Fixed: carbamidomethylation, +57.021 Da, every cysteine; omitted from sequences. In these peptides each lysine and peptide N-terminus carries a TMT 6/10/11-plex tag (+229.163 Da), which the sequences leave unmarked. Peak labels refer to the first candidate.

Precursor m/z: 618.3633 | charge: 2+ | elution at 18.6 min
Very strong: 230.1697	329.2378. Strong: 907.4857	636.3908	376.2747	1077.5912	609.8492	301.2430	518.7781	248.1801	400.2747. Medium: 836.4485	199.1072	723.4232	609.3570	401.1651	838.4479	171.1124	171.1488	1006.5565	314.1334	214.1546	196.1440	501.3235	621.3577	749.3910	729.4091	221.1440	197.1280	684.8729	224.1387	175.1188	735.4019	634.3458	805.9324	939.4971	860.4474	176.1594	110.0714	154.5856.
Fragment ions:
cleaved tag	230.1697
a1+	301.2430
b1+	329.2378
y1+	376.2747
b2+	400.2747
b3+	501.3235
parent-H2O++	609.3570
parent-NH3++	609.8492
y3+	621.3577
b5+	729.4091
y4+	735.4019
y5+	836.4485
b6+	860.4474
y6+	907.4857
Best match: VATNNMK, high, 99%
Elemental formula: C47[13C]8H96N12[15N]2O15S; Calculated monoisotopic mass: 1234.7109 Da; Matched intensity: 51%; Cleavages seen: 6 of 6; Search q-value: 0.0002; Organism: Oceanidesulfovibrio marinus; Observed mass: 1234.712 Da; Residues the ladder does not order: none

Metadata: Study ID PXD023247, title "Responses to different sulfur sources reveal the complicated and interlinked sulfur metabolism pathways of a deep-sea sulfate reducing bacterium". The sample comes from Oceanidesulfovibrio marinus. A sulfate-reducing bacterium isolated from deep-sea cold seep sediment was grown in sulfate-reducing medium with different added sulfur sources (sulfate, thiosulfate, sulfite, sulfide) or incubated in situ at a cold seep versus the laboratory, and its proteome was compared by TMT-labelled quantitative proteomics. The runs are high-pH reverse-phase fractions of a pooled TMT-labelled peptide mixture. The sample: run type: fraction series; strain: CS1; material: cells. The digest was prepared with trypsin. The instrument in this experiment was Q Exactive Plus; ions were fragmented by HCD.